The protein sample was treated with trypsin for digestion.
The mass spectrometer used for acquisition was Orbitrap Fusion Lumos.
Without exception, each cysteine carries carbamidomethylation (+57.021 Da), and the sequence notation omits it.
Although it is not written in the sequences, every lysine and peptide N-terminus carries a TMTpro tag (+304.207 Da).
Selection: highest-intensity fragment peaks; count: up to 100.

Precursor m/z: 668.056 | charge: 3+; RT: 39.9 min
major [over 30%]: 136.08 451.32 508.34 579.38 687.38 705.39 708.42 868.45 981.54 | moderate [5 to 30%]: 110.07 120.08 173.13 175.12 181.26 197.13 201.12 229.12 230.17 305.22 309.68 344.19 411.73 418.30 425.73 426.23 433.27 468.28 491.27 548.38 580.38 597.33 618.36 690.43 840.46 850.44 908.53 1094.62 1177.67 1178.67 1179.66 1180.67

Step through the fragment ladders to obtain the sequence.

The precursor has m/z 668.056 and charge 3+, which gives a neutral mass of 2001.146 Da.

The y series goes from the C-terminus, and its starting value is water plus a proton (19.018):
y1 451.32: +432.30 = K(+304.21)
y2 508.34: +57.02 = G
y3 579.38: +71.04 = A
y4 708.42: +129.04 = E
MH+ minus the last y ion: 1293.73 = a gap (residues unknown)

b series, read from the N-terminus, beginning at a proton (1.007):
b1 433.27: +432.26 = Q with the terminal +304.21
b3 618.36: +185.09 = a gap, perhaps A + N, or G + Q
b4 705.39: +87.03 = S
b5 868.45: +163.06 = Y
b6 981.54: +113.09 = L/I
b7 1094.62: +113.08 = L/I

Across the two ladders, b 1094.62 to the complement of y 708.42: 200.12 = a gap, perhaps L/I + S, or T + V

These singly charged ions give only part of the sequence: Q{185.09}SYLL{200.12}EAGK. Any L could be I.

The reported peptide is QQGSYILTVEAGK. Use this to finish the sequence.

Gap 185.09 -> QG (185.080)
Gap 200.12 -> TV (200.116)
Peptide mass: 2001.139 Da (calculated).

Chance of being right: 99%
Assigned peaks: 451.32 is y1 | 508.34 is y2 | 579.38 is y3 | 708.42 is y4 | 433.27 is b1 | 618.36 is b3 | 705.39 is b4 | 868.45 is b5 | 981.54 is b6 | 1094.62 is b7 | 687.38 is b4-H2O | 850.44 is b5-H2O | 1177.67 is b8-H2O | 840.46 is a5 | 173.13 is internal TV-CO | 201.12 is internal TV | 136.08 is imm. Y | 305.22 is whole tag